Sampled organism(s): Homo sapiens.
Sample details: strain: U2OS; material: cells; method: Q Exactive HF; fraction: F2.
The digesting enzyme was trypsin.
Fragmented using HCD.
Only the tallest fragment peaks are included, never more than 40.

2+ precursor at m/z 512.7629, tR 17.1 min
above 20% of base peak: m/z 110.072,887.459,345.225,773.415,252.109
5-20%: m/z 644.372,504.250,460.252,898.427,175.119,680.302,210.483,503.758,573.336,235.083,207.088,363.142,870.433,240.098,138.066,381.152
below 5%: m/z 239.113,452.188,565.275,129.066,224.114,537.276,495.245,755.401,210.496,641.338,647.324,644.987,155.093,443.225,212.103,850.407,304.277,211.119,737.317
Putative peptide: HNEALN[Deamidated]GLR (firm, 99%)
Modifications: deamidation on N6
Calculated monoisotopic mass: 1023.5098 Da
Mass error: +1.5 ppm
Explained intensity: 85%
Protein: Nuclear receptor subfamily 1 group D member 1 (NR1D1, P20393)
Residues: 351-359
Precursor neutral mass: 1023.511 Da
Fragment matches:
- imm(H), 110.072
- y8+, 887.459
- y3+, 345.225
- y7+, 773.415
- b2+, 252.109
- y6+, 644.372
- precursor-NH3++, 504.250
- y4+, 460.252
- y1+, 175.119
- b6+, 680.302
- precursor-H2O++, 503.758
- y5+, 573.336
- b2-NH3+, 235.083
- b3-H2O+, 363.142
- y8-NH3+, 870.433
- b3+, 381.152
- b4+, 452.188
- b5+, 565.275
- a2+, 224.114
- a5+, 537.276
- y7-H2O+, 755.401
- y4-NH3+, 443.225
- b8+, 850.407
- b7+, 737.317